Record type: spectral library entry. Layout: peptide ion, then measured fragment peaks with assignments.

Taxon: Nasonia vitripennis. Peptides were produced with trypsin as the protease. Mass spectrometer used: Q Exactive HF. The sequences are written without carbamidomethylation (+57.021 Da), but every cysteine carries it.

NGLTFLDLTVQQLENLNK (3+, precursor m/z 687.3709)
1186.6368:32% = y10;1118.6580:24%;1085.5906:36% = y9;990.5986:16%;986.5247:89% = y8;969.5027:64% = y8-NH3
957.5007:31% = b9-H2O;939.4810:14%;920.4523:30%;863.4515:21%;862.9387:18%;858.4659:65% = y7
841.4411:46% = y7-NH3;840.4519:19% = y7-H2O;827.5404:21%;789.4057:30%;761.3835:32% = b7;743.3770:16% = b7-H2O
738.8871:25%;730.4046:78% = y6;729.4639:15%;728.4695:40%;709.3494:18%;673.3539:16%
646.3516:16% = b6;637.2447:17%;629.3971:15%;617.3246:75% = y5;516.2487:17% = b5-NH3;515.2620:14% = b5-H2O
488.2809:46% = y4;484.7600:30% = y8-H2O++;477.2329:25% = internal-TFLD;470.2493:14%;386.2023:25% = b4;376.1874:19% = internal-FLD
374.2379:16% = y3;369.1772:17% = b4-NH3;368.1917:18% = b4-H2O;357.1754:17% = internal-LEN;312.1549:19%;285.1554:100% = b3
270.1812:15%;268.1284:14% = b3-NH3;267.1443:13% = b3-H2O;261.1556:60% = y2;257.1240:14% = internal-QQ;249.1230:25% = internal-TF
240.0977:18%;233.1643:14%;229.1175:14% = internal-LD;228.1344:30% = internal-VQ;226.1179:34%;221.1277:27% = internal-TF-CO
215.1388:16% = internal-LT;201.1231:17% = internal-TV;197.1287:18% = internal-LT-H2O;193.0970:41%;175.1185:28%;173.1281:21% = internal-TV-CO
172.0713:71% = b2;171.1126:18% = internal-GL;147.1125:23% = y1;144.0768:16% = a2
Chance of being right: 0.99

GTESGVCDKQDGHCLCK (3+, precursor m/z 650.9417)
1017.4255:14% = y8;896.8741:21% = y15++;890.3665:13%;888.3710:21%;832.3516:100% = y14++;791.3904:13%
788.8358:47% = y13++;774.3375:13% = y6;748.3703:19%;710.7917:46% = y11++;645.6083:16%;639.2869:16%
633.3184:14%;598.2852:94%;588.3169:17%;583.8315:22%;583.3336:14%;580.2623:22% = y4
574.3238:20%;561.8165:59%;561.3140:58%;555.5737:14%;552.3159:69%;487.2595:12%
387.6712:13% = y6++;307.1428:14% = y2;276.1654:40%;270.1085:21% = b3-H2O;244.1652:55%;235.1432:12%
232.0758:14%;159.0763:23% = b2;147.1127:65% = y1;141.0657:42% = b2-H2O;136.0757:22%
Chance of being right: 0.99

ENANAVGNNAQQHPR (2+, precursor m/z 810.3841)
1305.6321:9% = y12;1191.5911:9% = y11;1120.5531:32% = y10;1021.4883:100% = y9;970.5451:9%;969.5381:8%
964.4838:9%;778.8402:24%;665.3378:7% = y5;648.3825:8%;582.2505:8% = b6-NH3;500.2036:8% = b5
482.1977:32% = b5-H2O;412.1436:7% = b4-NH3;411.1620:7% = b4-H2O;409.2278:11% = y3;272.1701:53% = y2;129.1018:9%
Chance of being right: 0.99

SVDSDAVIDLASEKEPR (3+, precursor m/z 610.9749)
1157.6135:27% = y10;1044.5288:29% = y9;1036.5245:10%;994.4943:6%;929.5005:11% = y8;896.4479:27%
879.4598:8%;874.4522:7%;863.9309:20% = y16-NH3++;841.4120:8%;830.4153:13%;822.9080:25% = y15++
820.4521:10%;817.4131:8%;816.4238:17% = y7;807.9261:7%;799.4329:7%;785.4020:70%
765.3892:7% = y14++;757.3882:11%;756.8961:14%;751.3823:13%;745.3854:11% = y6;700.3488:60%
673.3799:6%;664.3621:10% = y12++;645.3096:7%;628.8414:6% = y11++;607.8083:7%;579.3098:13% = y10++
550.2958:17%;507.2668:21%;506.2624:7%;488.1955:15%;414.2706:17%;389.1292:25% = internal-DSDA
375.2340:10%;355.0688:30%;319.1386:13%;318.0926:13% = internal-DSD;302.1332:7% = b3;299.1385:13%
299.0602:7%;274.1026:7% = internal-SDA;272.1716:30% = y2;262.1182:21%;251.1493:6%;244.1650:7%
234.1233:39%;217.0971:9%;201.1230:9%;187.1075:23% = b2;185.1641:8%;185.1281:9%
175.1188:21% = y1;171.1124:7%;159.1125:100% = a2;157.1331:10%;147.1122:13%;143.1177:9%
136.0755:43%;130.0865:9%;130.0651:9%;129.1022:31%
Chance of being right: 0.99